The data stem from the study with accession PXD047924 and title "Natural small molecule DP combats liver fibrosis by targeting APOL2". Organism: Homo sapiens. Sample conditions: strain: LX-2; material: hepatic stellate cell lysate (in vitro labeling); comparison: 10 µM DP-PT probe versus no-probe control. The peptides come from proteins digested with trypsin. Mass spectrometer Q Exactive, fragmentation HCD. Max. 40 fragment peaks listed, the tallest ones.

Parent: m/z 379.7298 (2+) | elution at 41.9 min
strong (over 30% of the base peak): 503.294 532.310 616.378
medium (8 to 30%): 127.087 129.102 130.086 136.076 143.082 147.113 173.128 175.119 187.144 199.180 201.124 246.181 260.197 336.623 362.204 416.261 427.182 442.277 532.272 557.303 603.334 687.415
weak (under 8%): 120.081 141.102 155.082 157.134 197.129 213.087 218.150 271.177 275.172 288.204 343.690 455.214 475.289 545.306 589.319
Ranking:
1) AAISQLR (firm)
Modifications: none
Formula: C32H59N11O10
Bond coverage: 6 of 6
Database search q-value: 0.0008
Source protein: Serine/threonine-protein kinase OSR1 (OXSR1, O95747)
Residues: 352-358
Organism: Homo sapiens
Observed mass: 757.445 Da
Stretches of unproven order: none
Labelled peaks: 503.294 y4 | 616.378 y5 | 175.119 y1 | 143.082 b2 | 687.415 y6 | 416.261 y3 | 288.204 y2 | 271.177 y2-NH3